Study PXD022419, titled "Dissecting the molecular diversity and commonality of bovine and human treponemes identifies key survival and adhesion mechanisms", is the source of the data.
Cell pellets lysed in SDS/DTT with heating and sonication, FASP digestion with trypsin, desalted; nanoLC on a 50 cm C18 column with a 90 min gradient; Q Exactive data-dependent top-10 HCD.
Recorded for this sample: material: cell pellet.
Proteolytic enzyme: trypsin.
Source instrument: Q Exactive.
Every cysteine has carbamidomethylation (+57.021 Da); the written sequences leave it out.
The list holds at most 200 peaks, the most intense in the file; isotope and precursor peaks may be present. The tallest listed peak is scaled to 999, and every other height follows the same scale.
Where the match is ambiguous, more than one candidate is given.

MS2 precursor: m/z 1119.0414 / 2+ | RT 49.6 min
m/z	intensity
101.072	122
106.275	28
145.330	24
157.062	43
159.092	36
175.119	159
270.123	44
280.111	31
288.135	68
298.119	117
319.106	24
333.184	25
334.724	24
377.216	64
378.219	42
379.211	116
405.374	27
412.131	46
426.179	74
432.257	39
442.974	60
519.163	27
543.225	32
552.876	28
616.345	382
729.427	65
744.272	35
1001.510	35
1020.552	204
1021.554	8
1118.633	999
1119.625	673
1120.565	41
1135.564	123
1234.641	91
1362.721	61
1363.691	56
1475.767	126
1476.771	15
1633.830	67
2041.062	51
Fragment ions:
imm. Q 101.072
imm. W 159.092
y1 175.119
a2 288.135
b2-H2O 298.119
internal CGT 319.106
b3-H2O 426.179
y3 432.257
y5 616.345
y6 729.427
b6-H2O 744.272
y8 1020.552
y8+i 1021.554
y9 1135.564
y10 1234.641
y11 1362.721
y12 1475.767
y12+i 1476.771
y14 1633.830
ID: EWQCGTIQVDYQLPSKER (confidence 0.99)
Modifications: only the fixed ones
Theoretical neutral mass: 2236.0583 Da
Error: +4.5 ppm
Bonds covered: 10 of 17
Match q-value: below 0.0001
Protein: Threonine--tRNA ligase (thrS, A0A0B7GZ01)
Protein positions: 419-436
Order not shown by the fragments: E1-C4, G5-T6, Y11-Q12, P14-S15, K16-E17